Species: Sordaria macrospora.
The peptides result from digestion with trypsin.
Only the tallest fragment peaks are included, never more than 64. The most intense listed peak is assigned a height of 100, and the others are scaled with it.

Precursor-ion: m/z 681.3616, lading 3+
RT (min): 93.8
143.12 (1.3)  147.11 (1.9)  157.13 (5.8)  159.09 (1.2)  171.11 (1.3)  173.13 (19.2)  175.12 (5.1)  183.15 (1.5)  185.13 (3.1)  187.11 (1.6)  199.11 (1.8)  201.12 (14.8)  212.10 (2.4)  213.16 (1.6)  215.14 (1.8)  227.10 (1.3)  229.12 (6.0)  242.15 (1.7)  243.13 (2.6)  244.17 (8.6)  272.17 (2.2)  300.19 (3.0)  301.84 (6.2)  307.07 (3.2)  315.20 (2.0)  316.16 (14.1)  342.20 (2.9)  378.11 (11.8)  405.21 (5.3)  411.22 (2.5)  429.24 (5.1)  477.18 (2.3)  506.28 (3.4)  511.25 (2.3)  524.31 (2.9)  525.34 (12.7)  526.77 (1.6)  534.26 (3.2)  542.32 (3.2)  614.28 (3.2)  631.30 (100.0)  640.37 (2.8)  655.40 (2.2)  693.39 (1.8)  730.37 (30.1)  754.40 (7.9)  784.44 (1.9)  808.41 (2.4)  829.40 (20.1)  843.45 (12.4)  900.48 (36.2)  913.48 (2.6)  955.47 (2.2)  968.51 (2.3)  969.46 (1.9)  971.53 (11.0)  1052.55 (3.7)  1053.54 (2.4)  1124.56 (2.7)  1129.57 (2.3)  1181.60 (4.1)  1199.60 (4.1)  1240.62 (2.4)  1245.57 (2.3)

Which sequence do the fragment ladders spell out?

Given a precursor m/z of 681.3616 and a charge of 3+, the neutral mass equals 2041.063 Da.

From a start of water plus a proton (19.018), the y ions read from the C-terminal end:
y1 175.12: +156.10 = R
y3 405.21: +230.09 = a gap consistent with E + T, or M + V
y4 534.26: +129.05 = E
y5 631.30: +97.04 = P
y6 730.37: +99.07 = V
y7 843.45: +113.08 = L/I
y8 900.48: +57.03 = G
y9 971.53: +71.05 = A
Subtracting the last y ion from MH+: 1070.54 = an unresolved gap

b series, read from the N-terminus, starting from a proton (1.007):
b2 201.12: +200.11 = a gap consistent with L/I + S, or T + V
b3 300.19: +99.07 = V
b4 429.24: +129.05 = E
b5 542.32: +113.08 = L/I
b6 655.40: +113.08 = L/I
b7 784.44: +129.04 = E
b8 913.48: +129.04 = E
b ion 1199.60: +286.12 = an unresolved gap

The complement of y 971.53 lies 158.07 from b 913.48: a gap consistent with A + S, or G + T

What the steps support is [gap 200.11]VELLEE[gap 158.07]AGLVPE[gap 230.09]R; they leave the rest open. Mass does not tell L from I, so L stands for either.

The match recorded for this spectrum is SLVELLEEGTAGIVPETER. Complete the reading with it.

200.11 Da is SL, whose residues add up to 200.116.
158.07 Da is GT, whose residues add up to 158.069.
230.09 Da is TE, whose residues add up to 230.090.
Whole peptide: calculated 2041.058 Da, measured 2041.063.

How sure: confident, 99%
Assignments: [(175.12, "y1"), (405.21, "y3"), (534.26, "y4"), (631.30, "y5"), (316.16, "y5 2+"), (730.37, "y6"), (843.45, "y7"), (900.48, "y8"), (971.53, "y9"), (1129.57, "y11"), (201.12, "b2"), (300.19, "b3"), (429.24, "b4"), (542.32, "b5"), (655.40, "b6"), (784.44, "b7"), (913.48, "b8"), (1199.60, "b12"), (614.28, "y5-NH3"), (1240.62, "y12-H2O"), (411.22, "b4-H2O"), (524.31, "b5-H2O"), (1053.54, "b10-H2O"), (1124.56, "b11-H2O"), (1181.60, "b12-H2O"), (173.13, "a2"), (143.12, "int GI-CO"), (171.11, "int GI"), (199.11, "int PE-CO"), (213.16, "int LV"), (215.14, "int EL-CO"), (227.10, "int PE"), (229.12, "int VE"), (242.15, "int AGI"), (243.13, "int EL"), (342.20, "int LVE")]